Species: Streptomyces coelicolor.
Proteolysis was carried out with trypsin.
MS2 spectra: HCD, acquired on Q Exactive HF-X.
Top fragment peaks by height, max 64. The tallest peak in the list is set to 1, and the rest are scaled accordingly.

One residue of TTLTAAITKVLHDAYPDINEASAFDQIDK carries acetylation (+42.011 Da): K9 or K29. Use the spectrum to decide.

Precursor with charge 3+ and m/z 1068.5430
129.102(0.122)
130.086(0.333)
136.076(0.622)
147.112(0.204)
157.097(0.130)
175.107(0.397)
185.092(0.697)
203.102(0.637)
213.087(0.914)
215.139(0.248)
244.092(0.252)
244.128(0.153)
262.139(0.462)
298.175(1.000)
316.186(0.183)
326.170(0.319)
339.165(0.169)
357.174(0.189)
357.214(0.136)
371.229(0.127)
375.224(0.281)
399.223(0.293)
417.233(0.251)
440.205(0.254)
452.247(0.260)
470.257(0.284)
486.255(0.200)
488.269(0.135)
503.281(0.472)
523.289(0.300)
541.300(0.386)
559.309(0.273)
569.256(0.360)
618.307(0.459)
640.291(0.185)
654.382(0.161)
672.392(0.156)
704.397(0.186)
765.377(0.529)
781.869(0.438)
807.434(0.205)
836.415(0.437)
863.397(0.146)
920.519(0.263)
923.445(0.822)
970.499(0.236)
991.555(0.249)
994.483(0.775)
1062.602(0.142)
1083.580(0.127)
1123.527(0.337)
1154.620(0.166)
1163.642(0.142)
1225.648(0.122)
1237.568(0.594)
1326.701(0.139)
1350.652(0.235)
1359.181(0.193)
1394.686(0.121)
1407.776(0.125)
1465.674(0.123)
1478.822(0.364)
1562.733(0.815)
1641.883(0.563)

The ions y8 at 923.445, y9 at 994.483 and y14 at 1562.733 fit K9 and not K29. The site of modification is K9; the peptide is TTLTAAITK[Acetyl]VLHDAYPDINEASAFDQIDK.

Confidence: very high
Peak identities: 129.10 -> y1-H2O; 130.09 -> y1-NH3; 136.08 -> Imm-Y; 147.11 -> y1; 175.11 -> a2; 185.09 -> b2-H2O; 203.10 -> b2; 213.09 -> int PD; 215.14 -> int TL; 244.09 -> int NE; 244.13 -> y2-H2O; 262.14 -> y2; 298.18 -> b3-H2O; 316.19 -> b3; 326.17 -> int PDI; 339.17 -> int INE-H2O; 357.17 -> int INE; 357.21 -> y3-H2O; 371.23 -> int TK[Acetyl]V; 375.22 -> y3; 399.22 -> b4-H2O; 417.23 -> b4; 470.26 -> b5-H2O; 486.26 -> y4-NH3; 488.27 -> b5; 503.28 -> y4; 541.30 -> b6-H2O; 559.31 -> b6; 569.26 -> int PDINE; 618.31 -> y5; 640.29 -> int PDINEA; 654.38 -> b7-H2O; 672.39 -> b7; 704.40 -> b13++; 765.38 -> y6; 781.87 -> y14++; 836.42 -> y7; 863.40 -> y15++; 923.45 -> y8; 994.48 -> y9; 1123.53 -> y10; 1237.57 -> y11; 1350.65 -> y12; 1407.78 -> b13; 1465.67 -> y13; 1478.82 -> b14; 1562.73 -> y14; 1641.88 -> b15